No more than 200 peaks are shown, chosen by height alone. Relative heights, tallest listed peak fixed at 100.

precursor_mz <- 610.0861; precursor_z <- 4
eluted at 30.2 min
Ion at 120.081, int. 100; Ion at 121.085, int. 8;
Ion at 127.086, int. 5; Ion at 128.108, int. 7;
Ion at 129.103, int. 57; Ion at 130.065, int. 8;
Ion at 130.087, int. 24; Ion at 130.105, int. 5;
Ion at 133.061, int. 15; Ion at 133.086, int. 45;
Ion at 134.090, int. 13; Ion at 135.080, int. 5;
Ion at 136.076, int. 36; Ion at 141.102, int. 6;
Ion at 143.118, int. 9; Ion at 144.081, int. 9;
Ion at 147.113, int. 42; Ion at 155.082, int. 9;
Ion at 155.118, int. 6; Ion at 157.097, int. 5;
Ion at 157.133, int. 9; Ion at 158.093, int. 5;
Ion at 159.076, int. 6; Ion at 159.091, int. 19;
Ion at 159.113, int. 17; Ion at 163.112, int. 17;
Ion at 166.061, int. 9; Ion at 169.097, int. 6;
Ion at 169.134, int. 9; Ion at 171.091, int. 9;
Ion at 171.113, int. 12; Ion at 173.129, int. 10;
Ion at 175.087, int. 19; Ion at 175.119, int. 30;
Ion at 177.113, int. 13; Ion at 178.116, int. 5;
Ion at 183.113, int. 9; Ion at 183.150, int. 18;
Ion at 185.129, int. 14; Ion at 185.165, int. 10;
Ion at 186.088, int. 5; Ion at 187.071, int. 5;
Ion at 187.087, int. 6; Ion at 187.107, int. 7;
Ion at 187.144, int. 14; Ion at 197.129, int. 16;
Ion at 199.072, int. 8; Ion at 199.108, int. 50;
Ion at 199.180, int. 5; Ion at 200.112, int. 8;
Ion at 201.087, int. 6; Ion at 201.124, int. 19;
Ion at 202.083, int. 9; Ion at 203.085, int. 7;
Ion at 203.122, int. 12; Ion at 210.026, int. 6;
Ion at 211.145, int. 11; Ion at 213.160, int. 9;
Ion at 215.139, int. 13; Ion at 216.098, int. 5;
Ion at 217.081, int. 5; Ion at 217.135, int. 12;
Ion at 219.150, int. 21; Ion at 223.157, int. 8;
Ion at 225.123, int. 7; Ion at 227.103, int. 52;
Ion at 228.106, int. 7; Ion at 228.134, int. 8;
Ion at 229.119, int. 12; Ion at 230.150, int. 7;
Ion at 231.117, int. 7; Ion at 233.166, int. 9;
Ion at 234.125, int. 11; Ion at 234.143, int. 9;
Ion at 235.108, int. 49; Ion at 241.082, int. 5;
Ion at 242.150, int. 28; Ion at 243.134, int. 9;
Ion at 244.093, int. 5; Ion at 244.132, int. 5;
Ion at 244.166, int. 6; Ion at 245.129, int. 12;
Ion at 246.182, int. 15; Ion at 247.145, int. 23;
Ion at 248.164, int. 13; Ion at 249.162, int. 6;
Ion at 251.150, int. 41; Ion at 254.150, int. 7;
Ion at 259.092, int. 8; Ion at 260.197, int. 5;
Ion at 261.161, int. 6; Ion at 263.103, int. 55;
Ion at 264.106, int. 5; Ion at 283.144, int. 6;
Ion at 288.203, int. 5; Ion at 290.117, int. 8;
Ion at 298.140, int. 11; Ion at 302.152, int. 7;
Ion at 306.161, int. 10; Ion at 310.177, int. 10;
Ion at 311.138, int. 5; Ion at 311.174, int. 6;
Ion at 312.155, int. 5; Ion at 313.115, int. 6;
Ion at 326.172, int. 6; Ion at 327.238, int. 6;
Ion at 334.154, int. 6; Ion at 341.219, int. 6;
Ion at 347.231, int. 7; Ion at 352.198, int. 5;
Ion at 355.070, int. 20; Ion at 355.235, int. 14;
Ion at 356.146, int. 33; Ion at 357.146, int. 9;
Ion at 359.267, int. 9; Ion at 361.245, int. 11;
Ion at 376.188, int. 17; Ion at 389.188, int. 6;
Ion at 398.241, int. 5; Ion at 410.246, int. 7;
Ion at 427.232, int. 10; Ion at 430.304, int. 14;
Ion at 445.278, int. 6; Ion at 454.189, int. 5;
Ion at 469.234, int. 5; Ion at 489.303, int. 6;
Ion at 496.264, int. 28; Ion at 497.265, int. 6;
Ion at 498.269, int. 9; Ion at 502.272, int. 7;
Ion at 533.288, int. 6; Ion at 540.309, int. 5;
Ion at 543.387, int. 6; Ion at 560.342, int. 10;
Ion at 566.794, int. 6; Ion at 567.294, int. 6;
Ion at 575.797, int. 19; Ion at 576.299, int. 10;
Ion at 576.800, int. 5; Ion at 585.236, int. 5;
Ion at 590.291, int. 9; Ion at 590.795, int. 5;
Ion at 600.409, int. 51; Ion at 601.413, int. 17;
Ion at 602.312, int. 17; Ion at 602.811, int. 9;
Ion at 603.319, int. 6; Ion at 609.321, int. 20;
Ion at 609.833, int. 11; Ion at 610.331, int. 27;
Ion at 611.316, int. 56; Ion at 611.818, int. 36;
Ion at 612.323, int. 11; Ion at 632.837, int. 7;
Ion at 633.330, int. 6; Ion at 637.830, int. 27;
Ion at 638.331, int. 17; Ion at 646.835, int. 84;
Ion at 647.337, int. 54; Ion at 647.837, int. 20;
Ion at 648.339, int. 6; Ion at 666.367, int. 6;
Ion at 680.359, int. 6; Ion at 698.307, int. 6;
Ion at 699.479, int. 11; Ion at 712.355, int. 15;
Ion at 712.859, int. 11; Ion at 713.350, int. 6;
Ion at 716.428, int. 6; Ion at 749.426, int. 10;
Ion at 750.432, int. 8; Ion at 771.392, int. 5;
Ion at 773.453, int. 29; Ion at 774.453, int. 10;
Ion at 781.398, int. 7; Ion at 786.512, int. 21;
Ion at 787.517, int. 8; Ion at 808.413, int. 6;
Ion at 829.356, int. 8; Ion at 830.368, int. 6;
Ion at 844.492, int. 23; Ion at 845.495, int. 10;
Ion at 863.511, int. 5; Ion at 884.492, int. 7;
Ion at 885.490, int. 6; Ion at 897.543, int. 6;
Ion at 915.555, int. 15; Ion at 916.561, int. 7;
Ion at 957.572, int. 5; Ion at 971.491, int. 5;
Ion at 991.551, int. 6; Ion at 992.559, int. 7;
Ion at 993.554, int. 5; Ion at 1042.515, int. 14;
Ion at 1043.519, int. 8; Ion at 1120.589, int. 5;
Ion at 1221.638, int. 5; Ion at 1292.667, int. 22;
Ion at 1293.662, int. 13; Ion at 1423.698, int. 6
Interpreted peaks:
  646.835 b12++
  129.103 y1-H2O+
  647.337 b12++ isotope
  600.409 y6+
  147.113 y1+
  251.150 b2+
  242.150 internal GLA
  637.830 b12-H2O++
  130.087 y1-NH3+
  1292.667 b12+
  786.512 y8+
  647.837 b12++ 2nd isotope
  575.797 b10++
  601.413 y6+ isotope
  602.312 b11-H2O++
  638.331 b12-H2O++ isotope
  915.555 y9+
  712.355 b13++
  246.182 y2+
  355.235 internal GLAL
  430.304 y4+
  1293.662 b12+ isotope
  712.859 b13++ isotope
  699.479 y7+
  576.299 b10++ isotope
  602.811 b11-H2O++ isotope
  359.267 y3+
  787.517 y8+ isotope
  223.157 a2+
  502.272 b9-H2O++
  302.152 internal AMV
  916.561 y9+ isotope
  897.543 y9-H2O+
  1423.698 b13+
  567.294 b10-H2O++ isotope
  543.387 y5+
  341.219 internal VGLA
  566.794 b10-H2O++
  648.339 b12++ 3rd isotope
  352.198 b3+
  130.105 y1-H2O+ isotope
  576.800 b10++ 2nd isotope
  244.132 internal SVG
Call: LHTIVRGEDEAAMVESVGLALVK
Confidence: confident
Modified residues: none
Molecular formula: C106H181N29O34S
Monoisotopic mass: 2436.3046 Da
Error: +4.4 ppm
Matched intensity: 29%
Cleavages seen: 14 of 22
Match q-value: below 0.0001
Species: Homo sapiens
Stretches of unproven order: L1-H2, I4-E10

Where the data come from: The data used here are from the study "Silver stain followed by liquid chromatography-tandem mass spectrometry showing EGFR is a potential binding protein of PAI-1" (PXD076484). The sample comes from Homo sapiens. The study sought proteins binding plasminogen activator inhibitor-1 (PAI-1, SERPINE1) in human pancreatic ductal adenocarcinoma cells. Flag-tagged PAI-1 was immunoprecipitated from Panc-1 cells, separated by gel with silver staining, and analysed by LC-MS/MS; EGFR emerged as a candidate binding partner. Digestion protease: trypsin. Instrument used: Q Exactive Plus. Fragmentation used: HCD.